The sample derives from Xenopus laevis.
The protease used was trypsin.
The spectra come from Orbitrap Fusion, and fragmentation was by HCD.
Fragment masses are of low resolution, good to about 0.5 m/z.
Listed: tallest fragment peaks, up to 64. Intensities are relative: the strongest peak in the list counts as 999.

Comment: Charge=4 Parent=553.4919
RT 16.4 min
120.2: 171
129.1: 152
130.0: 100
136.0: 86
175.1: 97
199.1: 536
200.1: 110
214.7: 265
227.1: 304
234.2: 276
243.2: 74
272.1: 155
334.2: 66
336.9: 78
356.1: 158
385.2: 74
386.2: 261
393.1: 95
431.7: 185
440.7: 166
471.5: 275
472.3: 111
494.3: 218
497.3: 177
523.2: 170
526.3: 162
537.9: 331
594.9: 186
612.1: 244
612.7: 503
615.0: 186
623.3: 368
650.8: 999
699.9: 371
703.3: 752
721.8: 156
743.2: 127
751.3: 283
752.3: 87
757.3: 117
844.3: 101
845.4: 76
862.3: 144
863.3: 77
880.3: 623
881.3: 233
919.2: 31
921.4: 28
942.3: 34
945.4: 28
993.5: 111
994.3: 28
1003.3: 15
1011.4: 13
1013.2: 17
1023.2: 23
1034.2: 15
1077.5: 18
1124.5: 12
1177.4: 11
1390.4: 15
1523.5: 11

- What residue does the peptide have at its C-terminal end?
  Arginine (R)

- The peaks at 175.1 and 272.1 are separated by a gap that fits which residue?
  The match is proline (P): gap 97.0, residue mass 97.1.

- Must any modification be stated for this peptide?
  No modification to report.

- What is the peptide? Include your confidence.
  NFDNRGDFGNSGEEEDRPR - near certain, 99%

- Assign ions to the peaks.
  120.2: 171 immonium F
129.1: 152 unassigned
130.0: 100 unassigned
136.0: 86 unassigned
175.1: 97 y1
199.1: 536 unassigned
200.1: 110 unassigned
214.7: 265 y3++
227.1: 304 unassigned
234.2: 276 a2
243.2: 74 unassigned
272.1: 155 y2
334.2: 66 unassigned
336.9: 78 y5++
356.1: 158 unassigned
385.2: 74 unassigned
386.2: 261 unassigned
393.1: 95 unassigned
431.7: 185 unassigned
440.7: 166 unassigned
471.5: 275 unassigned
472.3: 111 unassigned
494.3: 218 y8++
497.3: 177 unassigned
523.2: 170 unassigned
526.3: 162 y4-NH3
537.9: 331 y9++
594.9: 186 y10++
612.1: 244 unassigned
612.7: 503 b11++
615.0: 186 unassigned
623.3: 368 y11++
650.8: 999 y17+++
699.9: 371 y18+++
703.3: 752 unassigned
721.8: 156 unassigned
743.2: 127 unassigned
751.3: 283 unassigned
752.3: 87 unassigned
757.3: 117 unassigned
844.3: 101 unassigned
845.4: 76 unassigned
862.3: 144 unassigned
863.3: 77 unassigned
880.3: 623 unassigned
881.3: 233 unassigned
919.2: 31 unassigned
921.4: 28 unassigned
942.3: 34 unassigned
945.4: 28 unassigned
993.5: 111 unassigned
994.3: 28 unassigned
1003.3: 15 unassigned
1011.4: 13 unassigned
1013.2: 17 unassigned
1023.2: 23 b9
1034.2: 15 unassigned
1077.5: 18 unassigned
1124.5: 12 unassigned
1177.4: 11 unassigned
1390.4: 15 unassigned
1523.5: 11 unassigned

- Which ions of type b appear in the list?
  b9 and b11.

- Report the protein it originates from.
  Probable ATP-dependent RNA helicase DDX4 (ddx4, Q91372), residues 154 to 172 (shared; other genes: 2).